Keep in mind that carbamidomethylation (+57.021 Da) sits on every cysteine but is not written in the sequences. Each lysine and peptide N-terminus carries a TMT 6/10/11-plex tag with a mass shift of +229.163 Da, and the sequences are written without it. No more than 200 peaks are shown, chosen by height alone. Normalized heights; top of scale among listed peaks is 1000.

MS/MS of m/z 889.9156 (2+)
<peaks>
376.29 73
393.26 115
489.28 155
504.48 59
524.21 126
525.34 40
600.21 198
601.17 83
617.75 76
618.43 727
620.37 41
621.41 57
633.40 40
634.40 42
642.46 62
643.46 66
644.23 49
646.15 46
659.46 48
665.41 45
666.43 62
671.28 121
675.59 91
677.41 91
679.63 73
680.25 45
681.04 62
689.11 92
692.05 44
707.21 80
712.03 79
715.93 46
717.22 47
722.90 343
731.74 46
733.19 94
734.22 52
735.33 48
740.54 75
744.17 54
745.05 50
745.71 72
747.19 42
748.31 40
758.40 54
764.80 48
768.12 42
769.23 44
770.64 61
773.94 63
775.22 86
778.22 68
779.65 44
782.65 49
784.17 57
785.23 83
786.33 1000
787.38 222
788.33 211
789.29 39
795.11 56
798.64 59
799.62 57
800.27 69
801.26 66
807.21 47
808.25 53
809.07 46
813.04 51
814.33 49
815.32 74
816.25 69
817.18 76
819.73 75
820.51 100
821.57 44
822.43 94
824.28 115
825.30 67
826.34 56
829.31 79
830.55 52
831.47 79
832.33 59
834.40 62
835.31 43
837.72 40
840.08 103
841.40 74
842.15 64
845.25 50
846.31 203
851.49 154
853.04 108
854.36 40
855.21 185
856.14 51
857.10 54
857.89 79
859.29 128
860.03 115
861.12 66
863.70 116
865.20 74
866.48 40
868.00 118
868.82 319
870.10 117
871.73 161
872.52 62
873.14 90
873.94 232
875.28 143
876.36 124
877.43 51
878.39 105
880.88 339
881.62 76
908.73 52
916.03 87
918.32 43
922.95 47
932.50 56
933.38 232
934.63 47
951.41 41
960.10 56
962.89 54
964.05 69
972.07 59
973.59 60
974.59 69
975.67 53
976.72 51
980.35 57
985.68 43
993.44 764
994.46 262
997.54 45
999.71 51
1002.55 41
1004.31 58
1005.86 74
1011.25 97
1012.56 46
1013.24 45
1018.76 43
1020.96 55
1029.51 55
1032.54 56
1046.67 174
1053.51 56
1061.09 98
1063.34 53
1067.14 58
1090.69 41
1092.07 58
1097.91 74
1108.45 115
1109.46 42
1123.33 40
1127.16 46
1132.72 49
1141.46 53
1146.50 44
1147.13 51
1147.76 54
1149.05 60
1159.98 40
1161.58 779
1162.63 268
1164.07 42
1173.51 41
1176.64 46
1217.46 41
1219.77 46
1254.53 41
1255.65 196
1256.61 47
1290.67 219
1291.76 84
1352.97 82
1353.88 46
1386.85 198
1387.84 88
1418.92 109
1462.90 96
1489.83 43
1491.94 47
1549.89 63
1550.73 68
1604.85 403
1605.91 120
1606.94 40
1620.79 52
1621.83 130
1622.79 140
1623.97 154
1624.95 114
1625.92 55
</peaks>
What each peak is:
b4 786.33
b7 1161.58
y8 993.44
y5 618.43
b11 1604.85
precursor-H2O(2+) 880.88
b7 13C 1162.63
y8 13C 994.46
b5 933.38
b4 13C 787.38
b8 1290.67
y7 846.31
y11 1386.85
y10 1255.65
b6 1046.67
y4 489.28
b2 524.21
b3 671.28
b11 13C 1605.91
y9 1108.45
b1 393.26
y6 733.19
y11 13C 1387.84
b8 13C 1291.76
a3 643.46
a4 758.40
y6 13C 734.22
y10 13C 1256.61
b10 1489.83
y9 13C 1109.46
b2 13C 525.34
Peptide candidates:
1. YMFDFLDEQADR (0.99)
Theoretical neutral mass: 1777.8184 Da
Precursor mass error: -1.0 ppm
Intensity explained: 38%
Source protein: Plexin-A2 (PLXNA2, O75051)
Location: 1715-1726
Organism: Homo sapiens
Observed mass: 1777.817 Da
Order not shown by the fragments: Q9-A10

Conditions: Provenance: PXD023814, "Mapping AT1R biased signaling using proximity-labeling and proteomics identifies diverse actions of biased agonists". Taxon: Homo sapiens. Doxycycline-induced AT1R-APEX cells, biotin-phenol/H2O2 labeling, TCA precipitation, streptavidin enrichment, LysC/trypsin on-bead digestion, SL-TMT labeling and pooling, Sep-Pak C18; Orbitrap Fusion / Fusion Lumos LC-MS/MS. Experimental condition: material: cells (streptavidin-enriched proximity-labeled proteins); genotype: doxycycline-inducible AT1R-APEX overexpression; extract: biotin-streptavidin enrichment; method: TMT multiplexed labeling, Orbitrap. Digestion: trypsin. The experiment used CID for fragmentation. Expect fragment mass errors of up to 0.5 m/z.